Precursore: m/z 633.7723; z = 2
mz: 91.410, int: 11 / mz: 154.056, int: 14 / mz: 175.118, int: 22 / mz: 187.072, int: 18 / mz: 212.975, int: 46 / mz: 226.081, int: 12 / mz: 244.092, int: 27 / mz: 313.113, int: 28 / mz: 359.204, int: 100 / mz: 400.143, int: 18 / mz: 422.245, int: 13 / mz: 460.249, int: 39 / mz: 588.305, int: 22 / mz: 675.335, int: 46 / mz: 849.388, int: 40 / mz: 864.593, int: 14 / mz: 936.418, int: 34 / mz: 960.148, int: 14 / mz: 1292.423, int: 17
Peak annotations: 175.118 (y1), 359.204 (y3), 460.249 (y4), 588.305 (y5), 675.335 (y6), 849.388 (y7), 936.418 (y8), 187.072 (b2), 244.092 (b3), 226.081 (b3-H2O), 313.113 (b4-H2O), 400.143 (b5-H2O)
Candidates: {"(+42.01)-SGGSSC(+71.04)SQTPSR": "near certain"}
Protein match: Eukaryotic translation initiation factor 4E-binding protein 1 (EIF4EBP1, Q0P5A7); Protein positions: 2-13; Taxon: Bos taurus; Order not shown by the fragments: S1-G2, P10-S11

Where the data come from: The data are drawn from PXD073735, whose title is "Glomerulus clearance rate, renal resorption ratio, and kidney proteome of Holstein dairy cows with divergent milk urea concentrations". Source species: Bos taurus. Conditions of this sample: strain: German Holstein; material: kidney cortex and medulla; medium: total mixed ration, 15% crude protein. Protease used: trypsin. For these measurements the instrument was Q Exactive HF.